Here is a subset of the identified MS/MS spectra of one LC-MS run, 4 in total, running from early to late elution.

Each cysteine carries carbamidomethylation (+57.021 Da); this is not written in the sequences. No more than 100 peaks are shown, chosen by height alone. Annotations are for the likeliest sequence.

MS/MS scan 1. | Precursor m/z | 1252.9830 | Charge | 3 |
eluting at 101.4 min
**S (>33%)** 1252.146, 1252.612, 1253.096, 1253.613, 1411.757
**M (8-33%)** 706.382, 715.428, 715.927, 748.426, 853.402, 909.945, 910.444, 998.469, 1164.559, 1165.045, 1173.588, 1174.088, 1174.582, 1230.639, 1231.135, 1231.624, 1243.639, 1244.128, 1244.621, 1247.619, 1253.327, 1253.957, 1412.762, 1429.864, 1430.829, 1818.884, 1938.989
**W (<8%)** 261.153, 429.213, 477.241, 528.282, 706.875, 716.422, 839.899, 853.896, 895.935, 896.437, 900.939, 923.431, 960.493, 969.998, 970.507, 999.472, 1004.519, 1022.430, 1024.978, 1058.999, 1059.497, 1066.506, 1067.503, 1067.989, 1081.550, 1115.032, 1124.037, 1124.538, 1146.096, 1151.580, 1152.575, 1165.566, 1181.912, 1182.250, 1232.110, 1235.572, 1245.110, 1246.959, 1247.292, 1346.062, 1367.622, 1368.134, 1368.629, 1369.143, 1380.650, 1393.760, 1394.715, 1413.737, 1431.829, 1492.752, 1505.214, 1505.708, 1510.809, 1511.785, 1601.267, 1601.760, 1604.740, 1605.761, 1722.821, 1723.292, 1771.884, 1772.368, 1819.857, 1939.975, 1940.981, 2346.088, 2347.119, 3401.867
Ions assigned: 261.153 (y(2)), 429.213 (int IPMS), 528.282 (int PMSIV), 706.382 (y(13)²⁺), 748.426 (y(7)), 853.402 (b(15)²⁺), 900.939 (b(16)-H2O²⁺), 909.945 (b(16)²⁺), 910.444 (b(16)²⁺ 13C), 960.493 (y(9)), 969.998 (y(18)²⁺), 970.507 (y(18)²⁺ 13C), 1067.503 (b(19)²⁺), 1115.032 (b(20)-H2O²⁺), 1124.037 (b(20)²⁺), 1124.538 (b(20)²⁺ 13C), 1164.559 (b(21)-H2O²⁺), 1173.588 (b(21)²⁺), 1174.088 (b(21)²⁺ 13C), 1174.582 (b(21)²⁺ 13C2), 1246.959 (prec-H2O³⁺), 1247.292 (prec-H2O³⁺ 13C), 1247.619 (prec-H2O³⁺ 13C2), 1393.760 (y(13)-H2O), 1394.715 (y(13)-NH3), 1411.757 (y(13)), 1412.762 (y(13) 13C), 1492.752 (y(26)²⁺), 1505.214 (b(27)²⁺), 1510.809 (y(14)), 1771.884 (y(32)²⁺), 1818.884 (b(16)), 1938.989 (y(18))
Best hit: TIVGSVSEFCLHHTHIPMSIVPPEKPDGLGFINK 90%

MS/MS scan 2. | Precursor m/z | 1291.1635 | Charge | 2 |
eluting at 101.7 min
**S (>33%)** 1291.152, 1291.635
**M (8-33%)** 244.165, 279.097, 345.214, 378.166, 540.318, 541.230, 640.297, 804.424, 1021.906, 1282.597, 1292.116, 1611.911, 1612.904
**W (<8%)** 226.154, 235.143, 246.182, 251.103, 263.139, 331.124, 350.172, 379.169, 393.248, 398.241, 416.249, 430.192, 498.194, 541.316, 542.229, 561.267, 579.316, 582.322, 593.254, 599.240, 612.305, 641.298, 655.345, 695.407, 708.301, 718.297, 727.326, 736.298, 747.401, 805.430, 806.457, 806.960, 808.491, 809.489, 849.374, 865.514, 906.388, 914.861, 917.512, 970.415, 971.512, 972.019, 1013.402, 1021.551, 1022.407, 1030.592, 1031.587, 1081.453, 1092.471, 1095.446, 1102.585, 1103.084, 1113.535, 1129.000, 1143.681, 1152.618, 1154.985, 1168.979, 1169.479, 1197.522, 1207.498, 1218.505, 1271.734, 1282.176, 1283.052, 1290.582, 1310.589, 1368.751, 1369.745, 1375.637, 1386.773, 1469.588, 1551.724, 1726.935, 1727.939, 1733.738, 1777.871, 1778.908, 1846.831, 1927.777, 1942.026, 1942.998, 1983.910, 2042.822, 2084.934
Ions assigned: 226.154 (y(2)-H2O), 235.143 (int YV-CO), 244.165 (y(2)), 251.103 (a(2)), 263.139 (int YV), 279.097 (b(2)), 331.124 (int SQD), 345.214 (y(3)), 350.172 (a(3)), 378.166 (b(3)), 379.169 (b(3) 13C), 398.241 (y(4)-H2O), 416.249 (y(4)), 430.192 (int VSQD), 541.230 (b(4)), 542.229 (b(4) 13C), 579.316 (y(5)), 582.322 (int PKDQL), 612.305 (a(5)), 640.297 (b(5)), 641.298 (b(5) 13C), 695.407 (int PKDQLL), 727.326 (b(6)), 747.401 (y(7)), 804.424 (y(8)), 805.430 (y(8) 13C), 806.457 (y(15)²⁺), 806.960 (y(15)²⁺ 13C), 917.512 (y(9)), 970.415 (b(8)), 971.512 (y(18)²⁺), 972.019 (y(18)²⁺ 13C), 1030.592 (y(10)), 1031.587 (y(10) 13C), 1102.585 (y(20)²⁺), 1103.084 (y(20)²⁺ 13C), 1143.681 (y(11)), 1271.734 (y(12)), 1282.597 (a(11)), 1310.589 (b(11)), 1368.751 (y(13)-H2O), 1369.745 (y(13)-H2O 13C), 1386.773 (y(13)), 1551.724 (b(13)), 1611.911 (y(15)), 1612.904 (y(15) 13C), 1726.935 (y(16)), 1727.939 (y(16) 13C), 1942.026 (y(18))
Best hit: DYVYVSQDPKDQLLLGPAYATPK 99%

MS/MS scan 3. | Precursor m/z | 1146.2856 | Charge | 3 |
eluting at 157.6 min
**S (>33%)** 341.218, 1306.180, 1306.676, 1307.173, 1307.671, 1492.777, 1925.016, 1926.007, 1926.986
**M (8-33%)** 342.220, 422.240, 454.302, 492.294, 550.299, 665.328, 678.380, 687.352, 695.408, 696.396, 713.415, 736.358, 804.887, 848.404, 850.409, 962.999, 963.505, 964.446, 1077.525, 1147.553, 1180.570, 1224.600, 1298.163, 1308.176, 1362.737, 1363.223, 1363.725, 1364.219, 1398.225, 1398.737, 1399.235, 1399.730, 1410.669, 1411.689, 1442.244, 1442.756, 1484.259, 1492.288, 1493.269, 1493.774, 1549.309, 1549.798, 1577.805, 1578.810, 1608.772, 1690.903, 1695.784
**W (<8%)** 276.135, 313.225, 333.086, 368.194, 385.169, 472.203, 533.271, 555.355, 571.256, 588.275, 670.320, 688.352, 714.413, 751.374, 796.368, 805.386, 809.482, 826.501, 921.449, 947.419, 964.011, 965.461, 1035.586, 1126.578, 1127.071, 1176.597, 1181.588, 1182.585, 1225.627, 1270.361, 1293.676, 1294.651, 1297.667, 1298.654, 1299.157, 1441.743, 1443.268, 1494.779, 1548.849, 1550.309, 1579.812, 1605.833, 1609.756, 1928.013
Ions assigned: 313.225 (a(3)), 341.218 (b(3)), 342.220 (b(3) 13C), 454.302 (b(4)), 492.294 (y(4)), 555.355 (b(5)), 588.275 (int PYVNN), 695.408 (b(7)-H2O), 696.396 (b(7)-NH3), 713.415 (b(7)), 714.413 (b(7) 13C), 751.374 (y(7)), 809.482 (b(8)-NH3), 826.501 (b(8)), 962.999 (y(18)²⁺), 963.505 (y(18)²⁺ 13C), 964.011 (y(18)²⁺ 13C2), 1126.578 (y(21)²⁺), 1127.071 (y(21)²⁺ 13C), 1180.570 (y(11)), 1293.676 (y(12)), 1297.667 (y(24)-NH3²⁺), 1306.180 (y(24)²⁺), 1306.676 (y(24)²⁺ 13C), 1307.173 (y(24)²⁺ 13C2), 1307.671 (y(24)²⁺ 13C3), 1362.737 (y(25)²⁺), 1398.225 (y(26)²⁺), 1398.737 (y(26)²⁺ 13C), 1399.235 (y(26)²⁺ 13C2), 1399.730 (y(26)²⁺ 13C3), 1441.743 (y(27)²⁺), 1442.244 (y(27)²⁺ 13C), 1442.756 (y(27)²⁺ 13C2), 1443.268 (y(27)²⁺ 13C3), 1492.288 (y(28)²⁺), 1548.849 (y(29)²⁺), 1577.805 (y(15)), 1578.810 (y(15) 13C), 1579.812 (y(15) 13C2), 1690.903 (y(16)), 1925.016 (y(18)), 1926.007 (y(18) 13C)
Best hit: NILITSALPYVNNVPHLGNIIGCVLSGDVFAR 90%
Probably mixed in: GLCGDMNGEQYDEFQSPTGEFLNNADQFQK, charge 3, m/z 1147.15; its peaks: 422.240 (y(3)), 550.299 (y(4)), 665.328 (y(5)), 736.358 (y(6)), 850.409 (y(7)), 964.446 (y(8)), 1077.525 (y(9)), 1224.600 (y(10)), 1410.669 (y(12)), 1608.772 (y(14))

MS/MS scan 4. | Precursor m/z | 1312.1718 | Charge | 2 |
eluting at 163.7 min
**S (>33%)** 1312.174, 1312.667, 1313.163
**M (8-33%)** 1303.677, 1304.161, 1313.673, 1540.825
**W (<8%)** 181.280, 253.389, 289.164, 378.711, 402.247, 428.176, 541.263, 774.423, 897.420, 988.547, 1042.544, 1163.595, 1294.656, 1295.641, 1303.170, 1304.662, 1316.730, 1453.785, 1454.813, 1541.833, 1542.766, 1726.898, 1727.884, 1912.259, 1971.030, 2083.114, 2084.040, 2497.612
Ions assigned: 289.164 (y(2)), 402.247 (y(3)), 428.176 (b(4)), 541.263 (b(5)), 774.423 (y(6)), 897.420 (b(8)), 988.547 (y(8)), 1303.170 (prec-H2O²⁺), 1303.677 (prec-NH3²⁺), 1316.730 (y(11)), 1453.785 (y(12)), 1540.825 (y(13)), 1541.833 (y(13) 13C), 1726.898 (y(14)), 2083.114 (y(17))
Best hit: SPNEILNEWSHNLTTLMQLLNR 90%

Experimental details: In terms of species, the sample is from Nematostella vectensis. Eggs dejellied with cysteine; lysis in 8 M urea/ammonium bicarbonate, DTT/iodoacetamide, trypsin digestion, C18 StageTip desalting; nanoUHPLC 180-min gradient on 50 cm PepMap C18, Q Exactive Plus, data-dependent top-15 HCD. The proteins had been digested by trypsin. Fragment ions were generated by HCD.